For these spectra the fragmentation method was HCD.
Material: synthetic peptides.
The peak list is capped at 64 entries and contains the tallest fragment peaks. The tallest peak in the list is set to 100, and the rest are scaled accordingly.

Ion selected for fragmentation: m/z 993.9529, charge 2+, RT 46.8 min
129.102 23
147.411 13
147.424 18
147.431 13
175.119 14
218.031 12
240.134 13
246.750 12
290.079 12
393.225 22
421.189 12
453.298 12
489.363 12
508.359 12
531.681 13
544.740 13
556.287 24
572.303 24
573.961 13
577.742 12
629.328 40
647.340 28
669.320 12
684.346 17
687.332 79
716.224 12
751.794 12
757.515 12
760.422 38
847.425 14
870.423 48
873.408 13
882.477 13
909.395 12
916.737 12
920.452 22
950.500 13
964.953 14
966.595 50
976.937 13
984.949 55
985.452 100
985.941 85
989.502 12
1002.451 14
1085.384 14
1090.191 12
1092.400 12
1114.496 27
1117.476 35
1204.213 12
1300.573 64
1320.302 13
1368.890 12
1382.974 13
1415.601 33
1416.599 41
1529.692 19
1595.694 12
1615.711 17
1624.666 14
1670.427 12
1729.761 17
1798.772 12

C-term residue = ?
Arginine (R).

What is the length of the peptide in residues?
Its length is 15 residues.

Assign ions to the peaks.
175.119 y1 +R; 393.225 y3 +FA; 556.287 y4 +Y; 684.346 y5 +Q; 870.423 y6 +W; 985.452 y7 +D; 1114.496 y8 +E; 1300.573 y9 +W; 1415.601 y10 +D; 1615.711 y12 +SL; 1729.761 y13 +N; 572.303 b5; 687.332 b6 +D; 873.408 b7 +W; 1002.451 b8 +E; 1117.476 b9 +D; 240.134 b2-18; 669.320 b6-18; 984.949 p-18^2+; 1416.599 y10 isotope

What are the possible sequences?
KENSLDWEDWQYFAR
Confidence: 99%

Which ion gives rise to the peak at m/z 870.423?
The peak at m/z 870.423 belongs to y6, i.e. the last 6 residues (WQYFAR), charge 1+.

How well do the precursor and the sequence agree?
Error in ppm: +0.2 (calculated m/z 993.9527).